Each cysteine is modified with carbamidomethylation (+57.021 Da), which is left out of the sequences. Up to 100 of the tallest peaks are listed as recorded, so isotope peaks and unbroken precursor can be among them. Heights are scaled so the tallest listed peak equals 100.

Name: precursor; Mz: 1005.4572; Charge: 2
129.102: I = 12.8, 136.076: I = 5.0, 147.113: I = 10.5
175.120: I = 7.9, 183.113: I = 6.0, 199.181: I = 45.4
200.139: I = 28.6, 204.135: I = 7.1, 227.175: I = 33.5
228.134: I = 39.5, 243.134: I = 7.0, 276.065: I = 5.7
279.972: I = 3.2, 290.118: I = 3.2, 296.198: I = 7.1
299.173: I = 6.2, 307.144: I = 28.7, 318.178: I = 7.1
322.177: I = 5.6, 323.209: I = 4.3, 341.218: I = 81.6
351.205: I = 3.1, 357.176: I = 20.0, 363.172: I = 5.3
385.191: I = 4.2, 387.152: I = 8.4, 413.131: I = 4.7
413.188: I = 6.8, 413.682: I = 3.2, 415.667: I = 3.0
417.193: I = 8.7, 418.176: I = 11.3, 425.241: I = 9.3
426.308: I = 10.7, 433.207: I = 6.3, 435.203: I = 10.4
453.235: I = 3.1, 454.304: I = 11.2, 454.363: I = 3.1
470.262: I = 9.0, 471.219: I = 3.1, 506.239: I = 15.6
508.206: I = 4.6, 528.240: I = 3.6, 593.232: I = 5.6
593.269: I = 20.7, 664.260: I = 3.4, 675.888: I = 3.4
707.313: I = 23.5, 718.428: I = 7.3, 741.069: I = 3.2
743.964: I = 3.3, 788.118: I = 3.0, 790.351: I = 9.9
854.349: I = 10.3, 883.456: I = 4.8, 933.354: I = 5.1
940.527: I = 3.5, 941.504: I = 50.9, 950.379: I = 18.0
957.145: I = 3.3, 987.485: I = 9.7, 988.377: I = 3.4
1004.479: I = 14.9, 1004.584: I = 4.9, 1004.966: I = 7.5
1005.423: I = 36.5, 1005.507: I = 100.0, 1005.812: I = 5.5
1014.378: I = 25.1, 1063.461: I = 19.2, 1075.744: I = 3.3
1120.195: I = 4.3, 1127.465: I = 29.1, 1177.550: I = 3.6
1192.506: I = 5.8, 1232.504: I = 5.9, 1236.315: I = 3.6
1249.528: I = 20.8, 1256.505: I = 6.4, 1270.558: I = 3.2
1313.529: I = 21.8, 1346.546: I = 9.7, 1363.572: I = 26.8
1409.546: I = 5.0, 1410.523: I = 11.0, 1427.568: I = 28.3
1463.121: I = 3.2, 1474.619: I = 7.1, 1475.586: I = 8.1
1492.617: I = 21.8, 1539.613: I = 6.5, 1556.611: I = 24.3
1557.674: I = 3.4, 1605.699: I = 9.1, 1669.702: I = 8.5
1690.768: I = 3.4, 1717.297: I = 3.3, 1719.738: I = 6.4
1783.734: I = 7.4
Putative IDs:
1. IINLENGELCM[Oxidation]NSAQCK 0.99
Formula: C80H136N24O30S3
Calculated monoisotopic mass: 2008.9016 Da
Error: -0.9 ppm
Cleavages seen: 15 of 16
Organism: Homo sapiens
Precursor neutral mass: 2008.900 Da
Order taken from the database: none
Assigned peaks:
- 147.113: y1
- 307.144: y2
- 435.203: y3
- 506.239: y4
- 593.269: y5
- 707.313: y6
- 854.349: y7
- 1014.378: y8
- 1127.465: y9
- 1256.505: y10
- 1313.529: y11
- 1427.568: y12
- 1556.611: y13
- 1669.702: y14
- 1783.734: y15
- 227.175: b2
- 341.218: b3
- 454.304: b4
- 883.456: b8
- 129.102: y1-H2O
- 290.118: y2-NH3
- 417.193: y3-H2O
- 418.176: y3-NH3
- 790.351: y7-CH4SO
- 950.379: y8-CH4SO
- 1063.461: y9-CH4SO
- 1192.506: y10-CH4SO
- 1249.528: y11-CH4SO
- 1363.572: y12-CH4SO
- 1409.546: y12-H2O
- 1492.617: y13-CH4SO
- 1605.699: y14-CH4SO
- 1719.738: y15-CH4SO
- 323.209: b3-H2O
- 199.181: a2
- 426.308: a4
- 200.139: IN-CO internal
- 228.134: IN internal
- 243.134: LE internal
- 357.176: NLE internal
- 470.262: INLE internal
- 471.219: NLEN internal

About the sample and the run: The sample is from Homo sapiens. Frag. method: HCD.